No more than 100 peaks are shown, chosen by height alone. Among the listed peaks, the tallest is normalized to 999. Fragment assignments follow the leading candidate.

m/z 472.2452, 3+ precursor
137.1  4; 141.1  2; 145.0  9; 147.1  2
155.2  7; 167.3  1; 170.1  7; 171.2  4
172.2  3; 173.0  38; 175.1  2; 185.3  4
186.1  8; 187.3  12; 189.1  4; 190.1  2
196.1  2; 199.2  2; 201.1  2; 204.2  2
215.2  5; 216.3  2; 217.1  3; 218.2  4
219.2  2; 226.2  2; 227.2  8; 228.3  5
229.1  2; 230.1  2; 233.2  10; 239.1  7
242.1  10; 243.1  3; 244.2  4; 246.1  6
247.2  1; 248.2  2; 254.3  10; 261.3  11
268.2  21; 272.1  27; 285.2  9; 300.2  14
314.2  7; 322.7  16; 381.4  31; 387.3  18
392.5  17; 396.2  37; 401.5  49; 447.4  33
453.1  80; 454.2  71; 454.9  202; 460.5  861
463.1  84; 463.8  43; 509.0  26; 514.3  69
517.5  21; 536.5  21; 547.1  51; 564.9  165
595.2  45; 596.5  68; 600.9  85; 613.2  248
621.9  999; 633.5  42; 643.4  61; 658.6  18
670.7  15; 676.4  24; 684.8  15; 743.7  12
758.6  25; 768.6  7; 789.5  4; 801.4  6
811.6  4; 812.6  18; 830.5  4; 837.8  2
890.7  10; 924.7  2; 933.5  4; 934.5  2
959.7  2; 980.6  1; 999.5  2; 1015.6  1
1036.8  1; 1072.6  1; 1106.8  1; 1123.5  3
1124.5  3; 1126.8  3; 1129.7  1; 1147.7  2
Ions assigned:
b2+ 173.0
y2+ 268.2
y3+ 381.4
b9-H2O++ 509.0
y8++ 514.3
y9++ 564.9
y5+ 596.5
y10-H2O++ 613.2
y10++ 621.9
Candidate peptides: {"GDNTHFFNTILK[+8.0142]": "99%"}
Precursor mass error: +0.4 ppm; Bonds covered: 6 of 11; Taxon: Staphylococcus aureus; Observed mass: 1413.714 Da

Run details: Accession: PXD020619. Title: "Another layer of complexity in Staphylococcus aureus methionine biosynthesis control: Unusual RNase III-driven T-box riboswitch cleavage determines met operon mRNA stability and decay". organism=Staphylococcus aureus subsp. aureus str. Newman. Sample details: strain: Newman; material: cells; medium: chemically defined medium without methionine; treatment: methionine addition after methionine deprivation; dose: 10 mM methionine. Protease for the digest: trypsin. Fragment m/z values are accurate only to about 0.5.